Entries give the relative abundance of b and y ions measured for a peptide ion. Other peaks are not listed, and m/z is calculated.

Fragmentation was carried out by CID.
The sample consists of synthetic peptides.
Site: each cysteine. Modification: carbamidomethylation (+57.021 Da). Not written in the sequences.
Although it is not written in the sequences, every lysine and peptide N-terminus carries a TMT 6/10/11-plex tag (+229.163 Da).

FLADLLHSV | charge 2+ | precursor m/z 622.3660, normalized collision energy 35
342.177 11 y3
377.239 46 b1
455.261 4 y4
490.323 23 b2
520.311 74 b7^2
561.360 5 b3
563.827 100 b8^2
568.345 11 y5
676.387 27 b4
683.372 3 y6
754.409 1 y7
789.471 16 b5
867.493 2 y8
902.555 56 b6
1039.614 2 b7

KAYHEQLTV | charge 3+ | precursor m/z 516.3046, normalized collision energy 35
219.134 12 y2
479.797 12 b4^2
480.743 12 y8^2
544.319 28 b5^2
608.348 65 b6^2
664.890 100 b7^2
715.414 7 b8^2

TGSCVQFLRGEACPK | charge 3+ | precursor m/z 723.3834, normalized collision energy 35
317.183 9 y3^2
331.218 12 b1
376.276 33 y1
388.239 6 b2
473.328 100 y2
475.271 9 b3
523.784 9 y7^2
580.326 12 y8^2
633.359 30 y3
635.302 48 b4
639.845 97 b9^2
653.861 21 y9^2
668.356 27 b10^2
704.396 88 y4
732.877 48 b11^2
734.370 27 b5
767.424 27 y11^2
768.396 21 b12^2
833.439 12 y5
847.439 39 y12^2
848.411 36 b13^2
862.429 64 b6
890.460 97 y6
896.937 15 b14^2
919.466 61 y14^2
1009.497 30 b7
1046.561 3 y7
1122.582 18 b8
1159.646 3 y8
1278.683 6 b9
1306.714 6 y9
1464.747 6 b11
1695.814 6 b13

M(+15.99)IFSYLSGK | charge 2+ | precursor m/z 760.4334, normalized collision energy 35
376.276 21 y1
377.206 41 b1
398.742 11 y5^2
433.297 48 y2
490.290 27 b2
520.329 99 y3
572.334 5 y8^2
633.413 71 y4
637.358 32 b3
724.390 24 b4
796.477 48 y5
883.509 81 y6
887.453 24 b5
1000.538 33 b6
1030.577 100 y7
1087.570 15 b7
1143.661 71 y8
1144.591 35 b8

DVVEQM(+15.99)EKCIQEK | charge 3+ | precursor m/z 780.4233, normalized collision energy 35
345.197 50 b1
632.378 100 y6^2
633.377 50 y3
672.377 50 b4
982.497 50 b12^2

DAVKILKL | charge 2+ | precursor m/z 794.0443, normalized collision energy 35
345.197 5 b1
416.234 5 b2
436.784 1 b4^2
489.360 10 y2
493.326 1 b5^2
515.303 4 b3
536.897 3 y5^2
549.868 5 b6^2
586.431 2 y6^2
602.444 7 y3
621.949 100 y7^2
715.528 27 y4
728.497 41 b7^2
872.561 8 b4
985.645 8 b5
1072.786 7 y5
1098.729 7 b6
1171.854 2 y6
1242.891 4 y7

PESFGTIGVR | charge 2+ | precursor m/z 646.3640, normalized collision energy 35
273.174 11 y5^2
274.187 3 y2
301.685 34 y6^2
327.223 1 b1
331.209 8 y3
375.219 2 y7^2
444.293 12 y4
456.266 75 b2
483.256 2 y9^2
543.298 28 b3
545.341 8 y5
602.362 27 y6
690.366 19 b4
747.387 24 b5
749.430 26 y7
836.462 100 y8
848.435 58 b6
961.519 38 b7
965.505 17 y9
1018.541 66 b8
1117.609 71 b9

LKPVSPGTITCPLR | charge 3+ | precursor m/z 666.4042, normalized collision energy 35
343.254 14 b1
350.760 45 b2^2
385.256 7 y3
399.286 4 b3^2
430.737 1 y7^2
448.820 46 b4^2
492.336 100 b5^2
507.774 11 y9^2
545.286 13 y4
551.290 6 y10^2
569.373 10 b7^2
600.824 4 y11^2
619.897 24 b8^2
646.334 32 y5
649.350 7 y12^2
676.439 14 b9^2
700.512 17 b2
726.963 18 b10^2
759.418 11 y6
806.978 14 b11^2
827.979 20 y13^2
855.505 3 b12^2
860.466 10 y7
896.633 10 b4
912.047 14 b13^2
917.487 13 y8
983.665 17 b5
1014.540 52 y9
1101.572 21 y10
1200.641 1 y11
1238.787 1 b8
1297.693 25 y12

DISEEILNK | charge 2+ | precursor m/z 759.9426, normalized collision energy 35
345.197 80 b1
358.747 2 y4^2
376.276 62 y1
458.281 44 b2
490.319 76 y2
531.306 2 y7^2
545.313 30 b3
603.403 87 y3
674.356 68 b4
716.487 87 y4
803.398 100 b5
845.529 51 y5
916.482 72 b6
974.572 25 y6
1029.567 59 b7
1061.604 85 y7
1143.609 33 b8
1174.688 47 y8

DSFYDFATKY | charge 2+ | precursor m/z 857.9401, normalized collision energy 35
345.197 34 b1
432.229 25 b2
539.339 27 y2
579.298 38 b3
640.387 41 y3
642.329 3 y8^2
711.424 32 y4
742.361 41 b4
767.403 100 b9^2
973.519 32 y6
1004.456 26 b6
1075.493 24 b7
1136.583 28 y7
1176.541 11 b8
1283.651 12 y8
1370.683 23 y9

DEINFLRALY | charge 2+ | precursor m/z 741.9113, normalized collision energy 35
295.165 2 y2
345.197 34 b1
474.240 41 b2
505.295 5 y8^2
522.303 7 y4
559.314 100 b7^2
569.816 2 y9^2
587.324 23 b3
594.832 54 b8^2
635.388 8 y5
651.374 60 b9^2
701.367 37 b4
782.456 11 y6
848.435 50 b5
896.499 22 y7
961.519 22 b6
1009.583 38 y8
1117.620 1 b7
1138.625 40 y9
1188.657 1 b8